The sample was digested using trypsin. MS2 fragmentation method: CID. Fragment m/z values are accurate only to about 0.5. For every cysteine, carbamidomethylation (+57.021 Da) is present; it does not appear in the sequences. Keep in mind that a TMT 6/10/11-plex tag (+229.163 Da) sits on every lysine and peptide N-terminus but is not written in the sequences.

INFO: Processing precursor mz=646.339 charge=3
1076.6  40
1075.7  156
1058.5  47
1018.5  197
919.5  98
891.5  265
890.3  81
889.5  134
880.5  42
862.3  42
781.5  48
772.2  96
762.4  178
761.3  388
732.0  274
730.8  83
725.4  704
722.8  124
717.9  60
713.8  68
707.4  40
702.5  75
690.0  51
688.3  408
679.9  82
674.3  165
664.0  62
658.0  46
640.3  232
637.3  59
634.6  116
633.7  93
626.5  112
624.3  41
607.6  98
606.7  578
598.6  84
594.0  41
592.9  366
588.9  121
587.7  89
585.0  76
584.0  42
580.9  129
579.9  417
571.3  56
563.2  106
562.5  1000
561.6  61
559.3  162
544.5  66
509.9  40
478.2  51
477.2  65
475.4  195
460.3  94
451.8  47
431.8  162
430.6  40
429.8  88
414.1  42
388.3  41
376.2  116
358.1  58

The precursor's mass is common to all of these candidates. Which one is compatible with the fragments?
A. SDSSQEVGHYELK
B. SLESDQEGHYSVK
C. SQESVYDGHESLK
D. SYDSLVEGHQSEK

Candidate B: SLESDQEGHYSVK.

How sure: 0.99
Assigned peaks: 376.2 y1, 460.3 y6^2+ or y10^3+, 475.4 y2, 509.9 b7^2+, 559.3 b3, 562.5 y3, 579.9 y8-18^2+, 588.9 y8^2+, 606.7 b9^2+, 688.3 b10^2+, 690.0 y10^2+, 707.4 y4-18, 722.8 b11-18^2+, 725.4 y4, 732.0 b11^2+, 761.3 b5, 762.4 b5 isotope, 781.5 b12^2+, 889.5 b6, 890.3 b6 isotope, 919.5 y6, 1018.5 b7, 1058.5 b8-17, 1075.7 b8, 1076.6 b8 isotope